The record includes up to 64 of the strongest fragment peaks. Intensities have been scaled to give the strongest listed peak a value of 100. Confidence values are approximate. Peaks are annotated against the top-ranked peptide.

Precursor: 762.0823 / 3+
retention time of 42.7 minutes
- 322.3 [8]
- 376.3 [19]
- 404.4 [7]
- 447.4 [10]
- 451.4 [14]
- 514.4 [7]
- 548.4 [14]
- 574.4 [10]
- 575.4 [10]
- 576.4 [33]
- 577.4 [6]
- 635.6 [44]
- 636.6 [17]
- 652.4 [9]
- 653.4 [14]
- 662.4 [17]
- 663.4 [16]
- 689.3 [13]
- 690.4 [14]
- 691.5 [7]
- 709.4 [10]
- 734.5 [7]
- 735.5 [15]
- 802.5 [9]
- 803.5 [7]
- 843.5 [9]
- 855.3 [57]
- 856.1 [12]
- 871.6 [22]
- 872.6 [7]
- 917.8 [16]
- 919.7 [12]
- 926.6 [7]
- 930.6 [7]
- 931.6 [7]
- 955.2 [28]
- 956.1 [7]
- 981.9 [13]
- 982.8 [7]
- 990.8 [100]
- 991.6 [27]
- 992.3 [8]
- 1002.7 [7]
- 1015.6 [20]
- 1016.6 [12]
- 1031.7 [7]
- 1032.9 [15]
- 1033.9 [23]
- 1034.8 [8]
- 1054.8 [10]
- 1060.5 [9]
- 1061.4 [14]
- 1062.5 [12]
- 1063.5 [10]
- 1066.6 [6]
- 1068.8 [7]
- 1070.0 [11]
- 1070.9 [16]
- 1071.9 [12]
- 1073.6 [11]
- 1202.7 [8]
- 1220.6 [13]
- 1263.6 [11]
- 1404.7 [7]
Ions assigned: 451.4 [y1 +K(+304.21)]; 871.6 [y4 +YQE]; 514.4 [y5++ +R]; 635.6 [y7++ +LE]; 855.3 [y11++]; 919.7 [y12++ +E]; 955.2 [y13++ +A]; 376.3 [b1 +(+304.21)-A]; 447.4 [b2 +A]; 576.4 [b3 +E]; 1015.6 [b7]; 917.8 [b13++]; 690.4 [y3-H2O]; 548.4 [a3]; 577.4 [b3 iso1]; 872.6 [y4 iso1]; 1016.6 [b7 iso1]
Putative peptide: (+304.21)-AAEPNLDLERYQEK(+304.21) (very strong)
Calculated mass: 2283.2320 Da | Mass error: -3.0 ppm | Explained intensity: 36% | Backbone bonds with an ion: 7 of 13 | Residues whose order the peaks leave open: P4-D7, L8-E9, Y11-E13

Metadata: The sample comes from Rattus rattus. Experimental condition: material: INS-1E insulinoma cells; strain: INS-1E. The proteins had been digested by trypsin. MS2 spectra: CID, acquired on LTQ Orbitrap Velos. Fragments were measured at unit resolution, so match them within 0.5 m/z.